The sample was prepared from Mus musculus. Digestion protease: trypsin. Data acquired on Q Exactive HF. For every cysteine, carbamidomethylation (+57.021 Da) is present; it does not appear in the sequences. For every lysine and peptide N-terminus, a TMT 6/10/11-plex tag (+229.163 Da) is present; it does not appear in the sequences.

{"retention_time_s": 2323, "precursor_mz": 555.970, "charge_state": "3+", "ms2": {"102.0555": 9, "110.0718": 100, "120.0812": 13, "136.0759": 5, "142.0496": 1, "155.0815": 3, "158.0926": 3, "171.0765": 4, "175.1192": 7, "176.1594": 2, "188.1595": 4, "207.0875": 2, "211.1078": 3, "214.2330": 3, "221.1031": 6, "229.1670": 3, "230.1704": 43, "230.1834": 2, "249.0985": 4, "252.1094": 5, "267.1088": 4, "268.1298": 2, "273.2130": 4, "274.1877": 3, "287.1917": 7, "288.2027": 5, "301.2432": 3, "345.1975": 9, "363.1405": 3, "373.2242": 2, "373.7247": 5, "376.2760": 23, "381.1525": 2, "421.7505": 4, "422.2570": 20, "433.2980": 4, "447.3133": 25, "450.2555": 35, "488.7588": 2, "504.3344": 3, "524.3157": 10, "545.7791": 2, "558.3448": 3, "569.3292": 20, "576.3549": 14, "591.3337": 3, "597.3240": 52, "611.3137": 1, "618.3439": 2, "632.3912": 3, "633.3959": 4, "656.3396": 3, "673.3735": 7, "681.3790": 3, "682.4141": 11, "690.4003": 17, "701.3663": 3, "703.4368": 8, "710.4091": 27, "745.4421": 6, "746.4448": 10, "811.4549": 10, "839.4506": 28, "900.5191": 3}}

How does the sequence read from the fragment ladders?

Neutral mass 1664.888 Da (precursor m/z 555.970, 3+).

The y series goes from the C-terminus, and its starting value is water plus a proton (19.018):
y1 376.2760: +357.2582 = K(+229.16)
y2 447.3133: +71.0373 = A
y3 576.3549: +129.0416 = E
y4 690.4003: +114.0454 = N
Whole peptide (MH+) minus the last y ion: 975.50 = a gap, not read here

The b-ion series, read from the N-terminus, with a start of 1.007 (one proton):
b1 287.1917: +286.1844 = G with the terminal +229.16
b2 450.2555: +163.0638 = Y
b3 597.3240: +147.0685 = F
b4 710.4091: +113.0851 = L/I
b5 839.4506: +129.0415 = E

Joining the ladders at b 839.4506 and y 690.4003: 137.05 = H

The matched peptide is GYFLEHNEAK, calculated mass 1664.893 Da. Telling L from I takes more than these masses.

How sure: 90%
Identified fragments: {"immonium E": 102.06, "immonium H": 110.07, "immonium F": 120.08, "immonium Y": 136.08, "cleaved tag": 230.17, "internal EH-H2O": 249.10, "internal HN": 252.11, "internal EH": 267.11, "b1": 287.19, "internal EHN-H2O": 363.14, "y1": 376.28, "internal EHN": 381.15, "a2": 422.26, "y2": 447.31, "b2": 450.26, "b6^2+": 488.76, "b7^2+": 545.78, "y3-H2O": 558.34, "a3": 569.33, "y3": 576.35, "b3": 597.32, "y4-NH3": 673.37, "a4": 682.41, "y4": 690.40, "b4": 710.41, "a5": 811.45, "b5": 839.45}